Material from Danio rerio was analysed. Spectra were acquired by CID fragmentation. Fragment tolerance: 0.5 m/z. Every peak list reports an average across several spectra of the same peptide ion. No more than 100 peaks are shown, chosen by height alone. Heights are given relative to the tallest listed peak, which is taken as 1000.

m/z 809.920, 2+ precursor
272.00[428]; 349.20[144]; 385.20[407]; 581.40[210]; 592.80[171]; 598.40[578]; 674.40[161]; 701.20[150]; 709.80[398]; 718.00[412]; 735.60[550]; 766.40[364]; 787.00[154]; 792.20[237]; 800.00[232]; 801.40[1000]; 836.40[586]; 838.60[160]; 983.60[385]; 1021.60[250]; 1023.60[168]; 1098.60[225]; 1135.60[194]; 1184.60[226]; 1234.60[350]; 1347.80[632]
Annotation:
* 385.20 = y3 +LPR
* 598.40 = y5 +NV
* 735.60 = y6 +H
* 836.40 = y7 +T
* 983.60 = y8 +F
* 1184.60 = y10 +SN
* 592.80 = y10^2+
* 1347.80 = y11 +Y
* 718.00 = y12^2+ +S
* 1021.60 = b9
* 1135.60 = b10 +N
* 1234.60 = b11 +V
* 581.40 = y5-NH3
* 766.40 = b7-NH3
* 272.00 = b3 or y2
* 674.40 = y11^2+ or b12^2+
* 801.40 = precursor-H2O^2+
ID: IASYSNFTHNVLPR
Confidence in the match: firm
Lower-ranked matches: none in contention
Modifications: none; Cleavages seen: 9 of 13